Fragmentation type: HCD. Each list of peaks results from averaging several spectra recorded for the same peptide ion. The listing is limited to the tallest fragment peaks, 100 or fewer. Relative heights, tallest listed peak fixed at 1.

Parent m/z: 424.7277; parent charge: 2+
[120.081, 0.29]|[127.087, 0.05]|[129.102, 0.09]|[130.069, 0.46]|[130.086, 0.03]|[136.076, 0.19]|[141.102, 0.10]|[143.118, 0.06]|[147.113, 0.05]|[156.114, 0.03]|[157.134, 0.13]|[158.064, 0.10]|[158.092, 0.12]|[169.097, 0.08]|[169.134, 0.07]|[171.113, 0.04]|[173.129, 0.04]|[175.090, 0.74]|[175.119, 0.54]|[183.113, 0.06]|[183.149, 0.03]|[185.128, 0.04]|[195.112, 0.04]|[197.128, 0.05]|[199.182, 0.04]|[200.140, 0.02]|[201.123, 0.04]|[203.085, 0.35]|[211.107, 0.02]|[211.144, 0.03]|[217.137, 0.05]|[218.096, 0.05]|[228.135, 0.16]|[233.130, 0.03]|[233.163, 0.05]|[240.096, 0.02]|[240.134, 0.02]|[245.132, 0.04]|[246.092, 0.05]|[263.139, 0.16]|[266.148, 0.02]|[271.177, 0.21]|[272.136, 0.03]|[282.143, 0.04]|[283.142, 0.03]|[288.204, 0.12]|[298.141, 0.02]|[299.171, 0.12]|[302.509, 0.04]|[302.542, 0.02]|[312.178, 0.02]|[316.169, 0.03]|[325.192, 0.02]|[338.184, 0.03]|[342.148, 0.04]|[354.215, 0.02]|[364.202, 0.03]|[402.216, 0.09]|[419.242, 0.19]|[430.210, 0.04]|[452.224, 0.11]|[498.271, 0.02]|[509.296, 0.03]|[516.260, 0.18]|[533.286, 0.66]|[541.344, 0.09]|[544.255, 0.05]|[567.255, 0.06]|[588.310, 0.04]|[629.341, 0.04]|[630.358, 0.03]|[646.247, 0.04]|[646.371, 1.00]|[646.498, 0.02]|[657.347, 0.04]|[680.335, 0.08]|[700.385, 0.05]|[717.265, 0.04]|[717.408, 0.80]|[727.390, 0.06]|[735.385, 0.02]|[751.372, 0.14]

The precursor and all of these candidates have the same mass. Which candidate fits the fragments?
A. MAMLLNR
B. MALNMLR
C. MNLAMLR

Answer: B
Ion types: b and y; matched: 4 for A, 9 for B and 6 for C.

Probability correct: 99%
Assignments: AL-CO internal 157.13, y1-NH3 158.09, a2 175.09, y1 175.12, AL internal 185.13, LN-CO internal 200.14, b2 203.09, ML-CO internal 217.14, NM-CO internal 218.10, LN internal 228.14, ML internal 245.13, NM internal 246.09, y2-NH3 271.18, y2 288.20, ALN internal 299.17, b3 316.17, y3-NH3 402.22, y3 419.24, b4 430.21, y4-NH3 516.26, y4 533.29, y5-NH3 629.34, y5 646.37, y6-NH3 700.39, y6 717.41